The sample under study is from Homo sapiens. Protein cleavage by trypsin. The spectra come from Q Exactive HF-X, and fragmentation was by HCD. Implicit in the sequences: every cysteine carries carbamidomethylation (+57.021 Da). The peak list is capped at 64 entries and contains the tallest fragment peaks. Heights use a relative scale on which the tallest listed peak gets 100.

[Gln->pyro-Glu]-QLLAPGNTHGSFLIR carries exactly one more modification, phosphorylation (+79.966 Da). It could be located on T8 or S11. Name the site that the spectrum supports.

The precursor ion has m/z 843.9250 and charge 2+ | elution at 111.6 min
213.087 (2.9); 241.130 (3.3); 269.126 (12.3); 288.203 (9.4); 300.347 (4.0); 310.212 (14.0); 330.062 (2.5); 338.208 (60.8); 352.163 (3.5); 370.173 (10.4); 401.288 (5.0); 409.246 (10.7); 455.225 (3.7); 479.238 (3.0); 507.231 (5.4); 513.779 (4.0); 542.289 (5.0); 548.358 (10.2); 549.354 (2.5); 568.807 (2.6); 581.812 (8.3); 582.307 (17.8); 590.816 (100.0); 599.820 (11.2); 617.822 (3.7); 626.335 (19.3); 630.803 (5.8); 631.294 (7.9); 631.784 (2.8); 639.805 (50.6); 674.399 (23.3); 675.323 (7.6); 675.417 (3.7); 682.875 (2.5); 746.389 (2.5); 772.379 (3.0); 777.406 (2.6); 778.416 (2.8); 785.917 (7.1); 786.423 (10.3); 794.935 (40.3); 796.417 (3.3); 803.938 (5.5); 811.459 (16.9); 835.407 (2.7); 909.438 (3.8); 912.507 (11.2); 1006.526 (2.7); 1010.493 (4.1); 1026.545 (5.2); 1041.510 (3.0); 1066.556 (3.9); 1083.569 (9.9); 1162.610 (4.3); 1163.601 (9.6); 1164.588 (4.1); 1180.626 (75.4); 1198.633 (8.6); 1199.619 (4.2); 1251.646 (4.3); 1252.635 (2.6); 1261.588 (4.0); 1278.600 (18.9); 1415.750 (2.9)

S11 is the site: [Gln->pyro-Glu]-QLLAPGNTHGS[Phospho]FLIR. The modification must be on S11, not on T8, to fit y7++ at 455.225, y6 at 772.379 and y7 at 909.438.

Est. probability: 99%
Labelled peaks: int(PGN) = 269.13, y2 = 288.20, a3 = 310.21, b3 = 338.21, int(PGNT) = 370.17, y3 = 401.29, b4 = 409.25, y7++ = 455.23, int(PGNTH) = 507.23, y9-H3PO4++ = 513.78, y10-H3PO4++ = 542.29, y4 = 548.36, y11-H3PO4++ = 590.82, y12-H3PO4++ = 626.34, y11-H2O++ = 630.80, y11-NH3++ = 631.29, y11++ = 639.81, y6-H3PO4 = 674.40, y12++ = 675.32, y13-H3PO4++ = 682.88, y6 = 772.38, b8 = 778.42, precursor-H3PO4++ = 794.94, y7-H3PO4 = 811.46, precursor-NH3++ = 835.41, y7 = 909.44, y8-H3PO4 = 912.51, y8 = 1010.49, y9-H3PO4 = 1026.55, b11-H3PO4 = 1041.51, y10-H3PO4 = 1083.57, y11-H3PO4 = 1180.63, y11-NH3 = 1261.59, y11 = 1278.60